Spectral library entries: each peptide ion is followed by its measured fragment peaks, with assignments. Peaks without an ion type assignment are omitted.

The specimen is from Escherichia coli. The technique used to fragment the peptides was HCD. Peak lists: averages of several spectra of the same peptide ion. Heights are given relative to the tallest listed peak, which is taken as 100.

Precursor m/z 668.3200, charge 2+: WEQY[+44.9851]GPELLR
136.08/41 "immonium Y"
159.09/100 "immonium W"
175.12/48 "y1"
284.12/27 "internal GPE"
288.13/22 "a2"
288.20/23 "y2"
316.13/18 "b2"
401.29/20 "y3"
501.75/15 "y8-18^2"
627.38/25 "y5"
684.41/54 "y6"
892.45/54 "y7"
1002.50/16 "y8-18"
1003.49/27 "y8-17"
1020.51/86 "y8"
1149.56/54 "y9"
Match confidence: 99%

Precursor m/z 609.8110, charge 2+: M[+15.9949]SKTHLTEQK
101.07/7 "immonium Q"
110.07/26 "immonium H"
129.10/100 "y1-18"
130.09/23 "y1-17"
147.11/40 "y1"
216.13/19 "internal SK"
239.11/9 "internal TH"
251.15/4 "internal HL"
257.16/18 "y2-18"
258.14/38 "y2-17"
275.17/26 "y2"
317.18/4 "internal SKT"
378.21/6 "y6^2"
386.20/9 "y3-18"
404.21/7 "y3"
428.73/11 "y7^2"
454.24/5 "internal SKTH"
492.78/15 "y8^2"
505.26/33 "y4"
527.29/13 "y9-18^2"
527.78/8 "y9-17^2"
536.29/84 "y9^2"
618.34/27 "y5"
737.39/5 "y6-18"
755.40/32 "y6"
838.44/11 "y7-18"
839.43/9 "y7-17"
856.45/64 "y7"
1071.57/3 "y9"
Match confidence: 99%

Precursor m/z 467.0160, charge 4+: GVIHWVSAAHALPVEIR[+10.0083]
102.05/3 "immonium E"
110.07/100 "immonium H"
129.10/37 "a2"
157.10/3 "b2"
159.09/10 "immonium W"
159.11/9 "internal VS-28"
169.13/9 "internal PV-28"
183.15/11 "internal LP-28"
185.13/21 "y1"
187.11/4 "internal VS"
197.13/8 "internal PV"
211.14/5 "internal LP"
215.14/6 "internal EI-28"
223.15/4 "internal IH-28"
229.12/3 "internal VE"
243.13/6 "internal EI"
251.15/14 "internal IH"
296.15/3 "internal HW-28"
298.21/23 "y2"
324.14/4 "internal HW"
326.17/10 "internal PVE"
367.17/3 "internal SAAH"
407.24/3 "b4"
427.25/9 "y3"
437.23/4 "internal IHW"
526.32/4 "y4"
529.78/3 "b10^2"
623.37/17 "y5"
736.46/7 "y6"
807.49/8 "y7"
921.49/6 "b9"
Match confidence: 99%